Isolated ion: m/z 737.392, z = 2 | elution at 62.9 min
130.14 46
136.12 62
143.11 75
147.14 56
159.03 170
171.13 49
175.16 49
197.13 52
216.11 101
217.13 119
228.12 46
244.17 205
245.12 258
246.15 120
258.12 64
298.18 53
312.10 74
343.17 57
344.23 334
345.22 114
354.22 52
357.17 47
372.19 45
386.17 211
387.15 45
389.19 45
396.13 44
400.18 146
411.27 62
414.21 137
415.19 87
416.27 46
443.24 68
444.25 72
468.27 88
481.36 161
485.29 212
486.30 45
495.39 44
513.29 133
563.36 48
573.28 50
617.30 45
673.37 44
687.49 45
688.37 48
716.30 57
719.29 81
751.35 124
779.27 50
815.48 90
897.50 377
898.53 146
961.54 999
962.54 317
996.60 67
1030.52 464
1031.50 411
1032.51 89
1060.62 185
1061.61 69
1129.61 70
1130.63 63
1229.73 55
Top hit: GIGWVPIGSM[Oxidation]DVVK
How sure: 0.99
Modified residues: oxidation on M10; Bond coverage: 8 of 13; Organism: Homo sapiens; Residues whose order the peaks leave open: G1-I2, P6-I7, G8-D11
Peak annotations:
y(1)-NH3: 130.14
a(2): 143.11
y(1): 147.14
immonium W: 159.03
b(2): 171.13
b(3): 228.12
y(2): 246.15
y(3): 345.22
a(4): 386.17
b(4)-H2O: 396.13
b(4): 414.21
y(4)-NH3: 443.24
y(9)++: 481.36
a(5): 485.29
b(5)-H2O: 495.39
b(5): 513.29
y(7): 751.35
y(9): 961.54
y(9) 13C: 962.54
b(10)-H2O: 996.60
y(10): 1060.62
y(10) 13C: 1061.61
b(11): 1129.61
b(11) 13C: 1130.63

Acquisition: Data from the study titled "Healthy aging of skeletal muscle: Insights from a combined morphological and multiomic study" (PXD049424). The sample is from Homo sapiens. Experimental condition: material: skeletal muscle biopsy; clinical group: healthy (no neuromuscular disorder); extract: whole tissue protein lysate, tryptic digest. The protease used was trypsin. Instrument: Orbitrap Fusion Lumos, HCD. Expect fragment mass errors of up to 0.5 m/z.